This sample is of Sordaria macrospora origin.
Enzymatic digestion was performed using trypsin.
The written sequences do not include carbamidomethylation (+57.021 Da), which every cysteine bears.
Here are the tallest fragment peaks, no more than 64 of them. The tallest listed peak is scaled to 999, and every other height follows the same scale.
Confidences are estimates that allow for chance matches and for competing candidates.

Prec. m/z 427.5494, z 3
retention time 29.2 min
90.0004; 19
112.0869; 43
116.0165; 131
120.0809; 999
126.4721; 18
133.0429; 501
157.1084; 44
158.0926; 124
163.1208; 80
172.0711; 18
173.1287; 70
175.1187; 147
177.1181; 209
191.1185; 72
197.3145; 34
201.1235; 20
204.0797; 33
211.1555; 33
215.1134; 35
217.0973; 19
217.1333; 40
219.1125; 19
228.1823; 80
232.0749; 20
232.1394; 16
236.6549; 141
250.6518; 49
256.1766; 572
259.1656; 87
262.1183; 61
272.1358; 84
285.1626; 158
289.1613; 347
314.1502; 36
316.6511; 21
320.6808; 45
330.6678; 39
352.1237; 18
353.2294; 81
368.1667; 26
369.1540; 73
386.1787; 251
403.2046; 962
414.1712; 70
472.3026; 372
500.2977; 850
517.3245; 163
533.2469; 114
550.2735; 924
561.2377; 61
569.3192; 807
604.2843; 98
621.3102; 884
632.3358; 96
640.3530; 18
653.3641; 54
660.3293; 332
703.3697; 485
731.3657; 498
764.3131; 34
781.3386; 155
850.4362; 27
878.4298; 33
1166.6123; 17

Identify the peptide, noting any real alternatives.
1. RVPFCAFNGGR, probability 99%

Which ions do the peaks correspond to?
175.1187 is y1; 232.1394 is y2; 289.1613 is y3; 403.2046 is y4; 550.2735 is y5; 621.3102 is y6; 781.3386 is y7; 256.1766 is b2; 353.2294 is b3; 177.1181 is b3^2+; 500.2977 is b4; 250.6518 is b4^2+; 660.3293 is b5; 330.6678 is b5^2+; 731.3657 is b6; 878.4298 is b7; 157.1084 is y1-18; 158.0926 is y1-17; 215.1134 is y2-17; 272.1358 is y3-17; 386.1787 is y4-17; 533.2469 is y5-17; 604.2843 is y6-17; 764.3131 is y7-17; 120.0809 is b2-17^2+; 228.1823 is a2; 472.3026 is a4; 632.3358 is a5; 703.3697 is a6; 850.4362 is a7; 172.0711 is internal NG; 191.1185 is internal AF-28; 204.0797 is internal CA-28; 219.1125 is internal AF; 232.0749 is internal CA; 262.1183 is internal FN; 112.0869 is imm(R-17); 133.0429 is imm(C(cam))

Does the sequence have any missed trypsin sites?
missed=1; after R1.

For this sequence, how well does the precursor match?
Calculation gives m/z 427.5487, hence an error of +1.5 ppm.

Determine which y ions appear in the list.
y1, y2, y3, y4, y5, y6 and y7.